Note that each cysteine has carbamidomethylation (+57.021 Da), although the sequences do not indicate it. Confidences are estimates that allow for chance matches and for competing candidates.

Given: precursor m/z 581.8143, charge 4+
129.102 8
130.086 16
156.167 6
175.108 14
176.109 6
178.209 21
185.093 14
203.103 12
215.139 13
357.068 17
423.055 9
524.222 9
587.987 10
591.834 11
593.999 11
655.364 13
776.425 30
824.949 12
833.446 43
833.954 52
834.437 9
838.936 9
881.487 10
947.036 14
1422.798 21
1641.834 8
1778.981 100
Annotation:
- 175.11: a2
- 185.09: b2-H2O
- 203.10: b2
- 215.14: int. TL
- 655.36: y10^2
- 776.43: y12^2
- 833.45: y13^2
- 833.95: y13^2 M+1
- 1422.80: y11
- 1778.98: y14
Match: TTETLLNELQHYVKPERPR 90%
Modified residues: none
Theoretical neutral mass: 2323.2284 Da
Protein match: KAT8 regulatory NSL complex subunit 2 (LOC113504278, A0A7E5WPP2)
Precursor neutral mass: 2323.228 Da
Order taken from the database: E3-L5, Q10-R19

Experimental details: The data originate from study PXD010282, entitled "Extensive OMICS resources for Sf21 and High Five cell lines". The study covers Spodoptera frugiperda and Trichoplusia ni. Experimental condition: strain: High Five; material: cells; extract: tryptic peptides, high pH reversed-phase prefractionated; method: MaxQuant Andromeda peak list, HCD FTMS. Proteins were cut into peptides with trypsin. Charge deconvolution was applied to those fragments whose charge was readable.